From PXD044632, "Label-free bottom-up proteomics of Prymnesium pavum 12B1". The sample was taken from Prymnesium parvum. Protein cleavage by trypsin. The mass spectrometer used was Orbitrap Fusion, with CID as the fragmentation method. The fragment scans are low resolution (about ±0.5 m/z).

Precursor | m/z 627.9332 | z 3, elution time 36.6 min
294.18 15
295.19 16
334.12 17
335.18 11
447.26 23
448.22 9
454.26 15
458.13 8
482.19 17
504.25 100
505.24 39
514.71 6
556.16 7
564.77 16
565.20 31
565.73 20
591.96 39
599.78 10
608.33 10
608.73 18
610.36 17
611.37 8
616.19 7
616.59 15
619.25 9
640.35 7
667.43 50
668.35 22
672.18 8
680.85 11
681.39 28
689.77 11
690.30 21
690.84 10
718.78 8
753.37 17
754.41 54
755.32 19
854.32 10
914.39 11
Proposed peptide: AGDHC[+57.0215]VITNC[+57.0215]SYGGTNR - 99%
Chemical formula: C74H116N26O28S2
Theoretical neutral mass: 1880.7894 Da
Precursor mass error: -6.2 ppm
Protein's organism: Prymnesium parvum
Order not shown by the fragments: A1-V6, G14-R17
Assigned peaks: 447.26 y4; 448.22 y4 M+1; 458.13 y8++; 504.25 y5; 505.24 y5 M+1; 514.71 y9++; 564.77 b10++; 565.73 y10++; 608.73 b11++; 640.35 b6; 667.43 y6; 668.35 y6 M+1; 680.85 b12-H2O++; 689.77 b12++; 718.78 b13++; 753.37 b7; 754.41 y7; 755.32 y7 M+1; 854.32 b8 or b16++; 914.39 y8